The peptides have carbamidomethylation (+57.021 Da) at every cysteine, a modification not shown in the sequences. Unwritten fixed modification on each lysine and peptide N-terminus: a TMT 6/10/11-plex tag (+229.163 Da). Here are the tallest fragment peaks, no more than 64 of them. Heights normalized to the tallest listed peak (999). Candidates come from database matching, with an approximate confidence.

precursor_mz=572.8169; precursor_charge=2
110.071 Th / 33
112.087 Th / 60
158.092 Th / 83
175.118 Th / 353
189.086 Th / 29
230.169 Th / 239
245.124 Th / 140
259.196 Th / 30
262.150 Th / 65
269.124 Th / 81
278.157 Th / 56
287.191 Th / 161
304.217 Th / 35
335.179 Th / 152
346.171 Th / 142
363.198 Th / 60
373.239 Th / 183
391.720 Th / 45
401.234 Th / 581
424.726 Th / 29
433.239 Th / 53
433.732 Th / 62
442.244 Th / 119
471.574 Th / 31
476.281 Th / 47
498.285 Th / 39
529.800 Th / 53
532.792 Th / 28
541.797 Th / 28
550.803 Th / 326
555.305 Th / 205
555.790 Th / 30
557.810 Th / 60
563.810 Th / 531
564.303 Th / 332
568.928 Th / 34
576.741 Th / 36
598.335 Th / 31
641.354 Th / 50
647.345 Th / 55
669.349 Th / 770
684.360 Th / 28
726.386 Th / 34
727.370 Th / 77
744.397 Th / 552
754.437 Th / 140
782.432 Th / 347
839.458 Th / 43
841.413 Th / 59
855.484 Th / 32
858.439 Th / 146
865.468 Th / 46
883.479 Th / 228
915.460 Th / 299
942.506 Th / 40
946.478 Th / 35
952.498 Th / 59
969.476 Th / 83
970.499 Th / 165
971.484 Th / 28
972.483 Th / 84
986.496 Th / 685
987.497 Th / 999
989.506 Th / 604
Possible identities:
* GNPGNITSR, secure, 99%
PTMs: only the fixed ones; Precursor error: -0.6 ppm; Explained intensity: 58%; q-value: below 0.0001; From protein: acetyl-CoA C-acetyltransferase (ACAA1, A0ABI7WP29); Neutral mass: 1143.619 Da
Ions assigned:
110.071 Th / 33 [?]
112.087 Th / 60 [imm(R-NH3)]
158.092 Th / 83 [y1-NH3]
175.118 Th / 353 [y1]
189.086 Th / 29 [internal TS]
230.169 Th / 239 [cleaved tag]
245.124 Th / 140 [y2-NH3]
259.196 Th / 30 [a1]
262.150 Th / 65 [y2]
269.124 Th / 81 [internal NPG]
278.157 Th / 56 [?]
287.191 Th / 161 [b1]
304.217 Th / 35 [?]
335.179 Th / 152 [?]
346.171 Th / 142 [y3-NH3]
363.198 Th / 60 [y3]
373.239 Th / 183 [a2]
391.720 Th / 45 [?]
401.234 Th / 581 [b2]
424.726 Th / 29 [?]
433.239 Th / 53 [?]
433.732 Th / 62 [?]
442.244 Th / 119 [?]
471.574 Th / 31 [?]
476.281 Th / 47 [y4]
498.285 Th / 39 [b3]
529.800 Th / 53 [?]
532.792 Th / 28 [?]
541.797 Th / 28 [?]
550.803 Th / 326 [?]
555.305 Th / 205 [b4]
555.790 Th / 30 [?]
557.810 Th / 60 [?]
563.810 Th / 531 [precursor-H2O^2+]
564.303 Th / 332 [precursor-NH3^2+]
568.928 Th / 34 [?]
576.741 Th / 36 [?]
598.335 Th / 31 [?]
641.354 Th / 50 [a5]
647.345 Th / 55 [y6]
669.349 Th / 770 [b5]
684.360 Th / 28 [?]
726.386 Th / 34 [y7-H2O]
727.370 Th / 77 [y7-NH3]
744.397 Th / 552 [y7]
754.437 Th / 140 [a6]
782.432 Th / 347 [b6]
839.458 Th / 43 [?]
841.413 Th / 59 [y8-NH3]
855.484 Th / 32 [a7]
858.439 Th / 146 [y8]
865.468 Th / 46 [b7-H2O]
883.479 Th / 228 [b7]
915.460 Th / 299 [?]
942.506 Th / 40 [?]
946.478 Th / 35 [?]
952.498 Th / 59 [b8-H2O]
969.476 Th / 83 [?]
970.499 Th / 165 [?]
971.484 Th / 28 [?]
972.483 Th / 84 [?]
986.496 Th / 685 [?]
987.497 Th / 999 [?]
989.506 Th / 604 [?]

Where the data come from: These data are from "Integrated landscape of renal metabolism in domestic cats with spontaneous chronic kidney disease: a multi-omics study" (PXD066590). Sample origin: Felis catus. Sample conditions: material: kidney cortex. Cleavage enzyme: trypsin. Note that the instrument was Orbitrap Fusion Lumos.